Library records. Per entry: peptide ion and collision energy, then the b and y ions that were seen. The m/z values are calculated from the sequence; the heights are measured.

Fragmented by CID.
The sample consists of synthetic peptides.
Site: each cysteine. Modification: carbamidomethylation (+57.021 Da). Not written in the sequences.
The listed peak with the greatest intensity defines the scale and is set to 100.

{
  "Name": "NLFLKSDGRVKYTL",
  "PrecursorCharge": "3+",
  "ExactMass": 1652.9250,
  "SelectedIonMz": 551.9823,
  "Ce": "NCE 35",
  "masses": [228.13, 233.15, 262.66, 312.19, 375.20, 390.24, 396.21, 409.72, 418.75, 438.23, 476.27, 488.29, 516.29, 519.78, 524.31, 565.82, 583.83, 616.38, 623.38, 629.87, 640.37, 703.41, 711.40, 713.91, 761.92, 770.45, 779.48, 818.44, 836.50, 875.46, 1038.56],
  "heights": [5.1, 3.1, 2.0, 1.0, 13.3, 1.0, 5.1, 15.3, 100.0, 4.1, 32.6, 7.1, 9.2, 13.3, 27.5, 1.0, 10.2, 3.1, 3.1, 6.1, 49.0, 13.3, 9.2, 53.1, 24.5, 14.3, 2.0, 36.7, 2.0, 2.0, 3.1],
  "annotation": ["b2", "y2", "y4^2", "y5^2", "b3", "y6^2", "y3", "b7^2", "y7^2", "b8^2", "y8^2", "b4", "b9^2", "y9^2", "y4", "b10^2", "y10^2", "b5", "y5", "b11^2", "y11^2", "b6", "b12^2", "y12^2", "b13^2", "y13^2", "y6", "b7", "y7", "b8", "y9"]
}

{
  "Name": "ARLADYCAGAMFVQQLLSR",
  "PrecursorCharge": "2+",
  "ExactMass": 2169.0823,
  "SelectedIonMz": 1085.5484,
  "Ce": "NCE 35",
  "masses": [341.23, 375.24, 412.27, 488.32, 489.73, 527.29, 616.38, 664.30, 690.36, 744.44, 822.41, 841.89, 843.50, 850.39, 898.43, 921.42, 954.98, 978.45, 990.57, 1049.48, 1121.61, 1180.52, 1192.65, 1249.67, 1320.71, 1327.59, 1426.66, 1480.74, 1554.72, 1643.80, 1682.78, 1758.83, 1795.86, 1829.87, 1908.95, 1942.95, 1995.98],
  "heights": [2.0, 1.0, 3.0, 3.0, 2.0, 67.0, 3.0, 2.0, 4.0, 5.0, 2.0, 2.0, 7.0, 3.0, 3.0, 5.0, 2.0, 3.0, 10.0, 9.0, 10.0, 8.0, 6.0, 17.0, 14.0, 7.0, 11.0, 14.0, 7.0, 100.0, 3.0, 5.0, 3.0, 2.0, 1.0, 4.0, 3.0],
  "annotation": ["b3", "y3", "b4", "y4", "b9^2", "b5", "y5", "b12^2", "b6", "y6", "y14^2", "b15^2", "y7", "b7", "b16^2", "b8", "b17^2", "b9", "y8", "b10", "y9", "b11", "y10", "y11", "y12", "b12", "b13", "y13", "b14", "y14", "b15", "y15", "b16", "y16", "b17", "y17", "b18"]
}

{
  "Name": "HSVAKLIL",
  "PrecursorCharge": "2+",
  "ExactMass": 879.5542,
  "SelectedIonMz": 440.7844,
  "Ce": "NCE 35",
  "masses": [225.10, 245.19, 318.70, 324.17, 358.27, 375.24, 395.20, 523.30, 557.40, 636.38, 656.47, 743.50, 749.47],
  "heights": [17.7, 17.7, 11.8, 2.9, 8.8, 100.0, 8.8, 23.5, 5.9, 26.5, 17.7, 20.6, 11.8],
  "annotation": ["b2", "y2", "b6^2", "b3", "y3", "b7^2", "b4", "b5", "y5", "b6", "y6", "y7", "b7"]
}

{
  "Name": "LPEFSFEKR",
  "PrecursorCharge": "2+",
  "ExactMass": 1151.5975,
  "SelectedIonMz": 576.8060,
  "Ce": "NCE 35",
  "masses": [175.12, 211.14, 303.21, 340.19, 407.22, 432.26, 471.74, 487.26, 520.26, 666.36, 813.43, 850.40, 942.47, 978.49, 1039.52],
  "heights": [3.0, 3.0, 15.0, 4.0, 2.0, 2.0, 9.0, 3.0, 100.0, 13.0, 18.0, 10.0, 14.0, 4.0, 3.0],
  "annotation": ["y1", "b2", "y2", "b3", "y6^2", "y3", "y7^2", "b4", "y8^2", "y5", "y6", "b7", "y7", "b8", "y8"]
}